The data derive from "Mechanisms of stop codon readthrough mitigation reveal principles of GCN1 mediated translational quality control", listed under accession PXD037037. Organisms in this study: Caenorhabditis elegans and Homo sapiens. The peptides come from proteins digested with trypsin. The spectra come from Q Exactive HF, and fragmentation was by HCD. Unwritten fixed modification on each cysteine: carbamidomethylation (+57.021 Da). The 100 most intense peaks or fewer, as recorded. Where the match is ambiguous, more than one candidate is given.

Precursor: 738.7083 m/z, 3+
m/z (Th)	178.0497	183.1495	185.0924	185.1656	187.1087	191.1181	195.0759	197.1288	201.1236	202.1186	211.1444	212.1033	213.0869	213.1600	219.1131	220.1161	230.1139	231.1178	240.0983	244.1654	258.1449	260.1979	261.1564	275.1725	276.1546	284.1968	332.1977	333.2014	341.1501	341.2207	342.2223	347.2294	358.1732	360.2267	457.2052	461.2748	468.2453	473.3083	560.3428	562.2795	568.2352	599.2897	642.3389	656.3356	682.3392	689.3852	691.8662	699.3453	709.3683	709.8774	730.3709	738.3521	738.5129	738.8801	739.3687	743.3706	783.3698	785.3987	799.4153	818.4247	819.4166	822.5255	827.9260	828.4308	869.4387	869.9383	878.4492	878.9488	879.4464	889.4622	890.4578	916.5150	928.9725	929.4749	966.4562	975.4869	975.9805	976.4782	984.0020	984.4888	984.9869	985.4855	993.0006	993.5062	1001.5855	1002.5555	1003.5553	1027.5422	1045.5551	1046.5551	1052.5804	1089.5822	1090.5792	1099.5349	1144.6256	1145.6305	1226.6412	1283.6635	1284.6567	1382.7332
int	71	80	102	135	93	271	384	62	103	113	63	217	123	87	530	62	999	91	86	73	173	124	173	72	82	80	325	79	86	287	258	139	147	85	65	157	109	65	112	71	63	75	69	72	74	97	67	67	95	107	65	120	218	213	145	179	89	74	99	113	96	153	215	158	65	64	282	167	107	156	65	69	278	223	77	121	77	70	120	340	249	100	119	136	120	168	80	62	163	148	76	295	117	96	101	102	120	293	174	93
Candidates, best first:
1. TQQTTGSQVGHSLAEEVNSIK | 0.99
Formula: C91H152N28O36 | Error: +4.8 ppm | Protein: Major sperm protein (CELE_F53B6.4, Q9XVN1) | Protein positions: 212-232 | Organism: Caenorhabditis elegans
Annotation: 230.1139 = b2 | 984.4888 = y19-17^2 | 1089.5822 = y10 | 1283.6635 = y12 | 878.4492 = y17^2 | 928.9725 = y18^2 | 984.9869 = y19-17^2 M+1 | 929.4749 = y18^2 M+1 | 212.1033 = b2-18 | 827.9260 = y16^2 | 1284.6567 = y12 M+1 | 1002.5555 = y9 | 878.9488 = y17^2 M+1 | 828.4308 = y16^2 M+1 | 461.2748 = y4 | 889.4622 = y8 | 358.1732 = b3 | 347.2294 = y3 | 993.5062 = y19^2 M+1 | 260.1979 = y2 | 213.0869 = b2-17 | 984.0020 = y19-18^2 | 1226.6412 = y11 | 993.0006 = y19^2 | 1090.5792 = y10 M+1 | 202.1186 = a2 | 818.4247 = y7 | 560.3428 = y5 | 879.4464 = y17^2 M+2 | 201.1236 = SL internal | 985.4855 = y19-17^2 M+2 | 799.4153 = y15^2 | 689.3852 = y6 | 819.4166 = y16-17^2 | 1382.7332 = y13 | 231.1178 = b2 M+1 | 341.1501 = b3-17 | 1003.5553 = y9 M+1 | 642.3389 = y12^2 | 691.8662 = y13^2 | 890.4578 = y8 M+1 | 869.4387 = y17-18^2 | 869.9383 = y17-18^2 M+1